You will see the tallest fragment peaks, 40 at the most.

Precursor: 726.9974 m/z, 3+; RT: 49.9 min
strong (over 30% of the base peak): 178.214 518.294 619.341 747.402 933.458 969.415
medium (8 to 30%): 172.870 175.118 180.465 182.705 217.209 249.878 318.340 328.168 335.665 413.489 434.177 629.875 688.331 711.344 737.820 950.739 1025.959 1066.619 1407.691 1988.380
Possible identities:
1. QDQELEKDMEADQTTLER (prob. 90%)
Backbone bonds with an ion: 6 of 17
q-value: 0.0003
Protein match: ATP-binding cassette sub-family C member 9 (ABCC9, O60706)
Location: 917-934
Protein's organism: Homo sapiens
Stretches of unproven order: D2-E10, A11-D12, T15-E17
Matched peaks: 175.118 = y(1), 518.294 = y(4), 619.341 = y(5), 747.402 = y(6), 933.458 = y(8), 969.415 = b(8)-NH3, 1025.959 = y(17)++

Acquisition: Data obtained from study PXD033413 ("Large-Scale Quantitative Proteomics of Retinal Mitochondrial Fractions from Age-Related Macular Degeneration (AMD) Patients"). The specimen is from Homo sapiens. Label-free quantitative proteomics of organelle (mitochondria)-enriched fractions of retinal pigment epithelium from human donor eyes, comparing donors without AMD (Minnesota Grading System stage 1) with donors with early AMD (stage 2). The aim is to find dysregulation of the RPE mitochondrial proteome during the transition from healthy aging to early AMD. Sample conditions: material: retinal pigment epithelium, organelle-enriched fraction; clinical group: no AMD (Minnesota Grading System stage 1). Enzyme: trypsin. The mass spectrometer was Orbitrap Fusion Lumos.